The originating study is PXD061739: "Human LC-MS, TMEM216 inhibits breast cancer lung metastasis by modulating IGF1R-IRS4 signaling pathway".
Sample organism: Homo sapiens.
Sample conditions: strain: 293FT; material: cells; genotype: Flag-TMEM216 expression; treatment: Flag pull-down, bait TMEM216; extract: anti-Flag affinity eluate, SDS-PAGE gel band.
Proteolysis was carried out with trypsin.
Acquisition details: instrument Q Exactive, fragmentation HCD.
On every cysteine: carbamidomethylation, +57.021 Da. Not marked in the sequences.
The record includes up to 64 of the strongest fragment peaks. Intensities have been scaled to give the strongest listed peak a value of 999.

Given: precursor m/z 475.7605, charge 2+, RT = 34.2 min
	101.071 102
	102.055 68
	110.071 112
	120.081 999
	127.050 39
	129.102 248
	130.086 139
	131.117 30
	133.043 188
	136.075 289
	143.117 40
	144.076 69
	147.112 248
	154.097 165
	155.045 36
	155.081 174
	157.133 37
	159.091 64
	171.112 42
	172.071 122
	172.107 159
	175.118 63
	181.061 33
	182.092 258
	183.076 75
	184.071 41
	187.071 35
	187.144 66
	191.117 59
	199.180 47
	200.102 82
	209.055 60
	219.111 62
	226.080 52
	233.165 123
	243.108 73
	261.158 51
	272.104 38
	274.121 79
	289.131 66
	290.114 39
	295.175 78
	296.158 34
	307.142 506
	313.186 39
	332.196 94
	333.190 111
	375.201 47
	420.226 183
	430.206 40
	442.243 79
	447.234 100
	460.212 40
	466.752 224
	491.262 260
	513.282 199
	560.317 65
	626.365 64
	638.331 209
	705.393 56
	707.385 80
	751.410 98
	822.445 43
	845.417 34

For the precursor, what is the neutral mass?
By the relation M = (m/z − 1.00728) × 2, M is 949.506 Da.

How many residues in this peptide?
8 residues.

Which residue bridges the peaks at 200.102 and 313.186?
Measured gap 113.084 versus residue mass 113.084: a match to leucine or isoleucine (L/I).

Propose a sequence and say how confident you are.
QALFALCK (0.99)

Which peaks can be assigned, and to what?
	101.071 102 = a1+
	102.055 68 = n/a
	110.071 112 = n/a
	120.081 999 = Imm-F
	127.050 39 = n/a
	129.102 248 = y1-H2O+
	130.086 139 = y1-NH3+
	131.117 30 = n/a
	133.043 188 = Imm-C(cam)
	136.075 289 = n/a
	143.117 40 = n/a
	144.076 69 = n/a
	147.112 248 = y1+
	154.097 165 = n/a
	155.045 36 = n/a
	155.081 174 = n/a
	157.133 37 = n/a
	159.091 64 = n/a
	171.112 42 = n/a
	172.071 122 = n/a
	172.107 159 = a2+
	175.118 63 = n/a
	181.061 33 = n/a
	182.092 258 = b2-H2O+
	183.076 75 = b2-NH3+
	184.071 41 = n/a
	187.071 35 = n/a
	187.144 66 = n/a
	191.117 59 = FA-CO internal
	199.180 47 = n/a
	200.102 82 = b2+
	209.055 60 = n/a
	219.111 62 = FA internal
	226.080 52 = n/a
	233.165 123 = LF-CO internal
	243.108 73 = n/a
	261.158 51 = LF internal
	272.104 38 = n/a
	274.121 79 = LC internal
	289.131 66 = y2-H2O+
	290.114 39 = y2-NH3+
	295.175 78 = b3-H2O+
	296.158 34 = b3-NH3+
	307.142 506 = y2+
	313.186 39 = b3+
	332.196 94 = ALF internal
	333.190 111 = n/a
	375.201 47 = n/a
	420.226 183 = y3+
	430.206 40 = n/a
	442.243 79 = b4-H2O+
	447.234 100 = n/a
	460.212 40 = n/a
	466.752 224 = precursor-H2O++
	491.262 260 = y4+
	513.282 199 = b5-H2O+
	560.317 65 = n/a
	626.365 64 = b6-H2O+
	638.331 209 = y5+
	705.393 56 = n/a
	707.385 80 = n/a
	751.410 98 = y6+
	822.445 43 = y7+
	845.417 34 = n/a

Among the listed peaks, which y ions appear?
y1, y2, y3, y4, y5, y6 and y7.

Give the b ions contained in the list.
b2 and b3.

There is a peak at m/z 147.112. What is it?
m/z 147.112 is identified as y1+, representing the last residue (K), charge 1+.